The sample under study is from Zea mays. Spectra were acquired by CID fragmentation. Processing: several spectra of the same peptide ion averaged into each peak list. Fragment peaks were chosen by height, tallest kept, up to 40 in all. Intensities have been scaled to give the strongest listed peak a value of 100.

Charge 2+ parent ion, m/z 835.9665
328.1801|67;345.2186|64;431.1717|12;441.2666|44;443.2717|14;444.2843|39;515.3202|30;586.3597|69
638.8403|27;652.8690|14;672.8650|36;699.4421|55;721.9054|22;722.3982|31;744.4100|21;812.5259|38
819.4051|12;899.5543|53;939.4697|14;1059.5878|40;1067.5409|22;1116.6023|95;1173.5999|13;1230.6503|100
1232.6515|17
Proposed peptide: VEVINGC(cam)SILAAVGLR
P(correct): 99%
Modifications: carbamidomethylation on C7
Elemental formula: C72H127N21O22S
Theoretical neutral mass: 1669.9185 Da
Share of listed intensity explained: 81%
Backbone bonds with an ion: 12 of 15
Protein match: Bifunctional aspartokinase/homoserine dehydrogenase 2, chloroplastic (AKHSDH2, P49080)
Location: 483-498
Residues the ladder does not order: V1-E2, G14-R16
Fragment assignments:
328.1801 → b3
345.2186 → y3
441.2666 → b4
444.2843 → y4
515.3202 → y5
586.3597 → y6
699.4421 → y7
721.9054 → y14++
722.3982 → y14++ isotope
812.5259 → y8
899.5543 → y9
1059.5878 → y10
1067.5409 → b10-H2O
1116.6023 → y11
1230.6503 → y12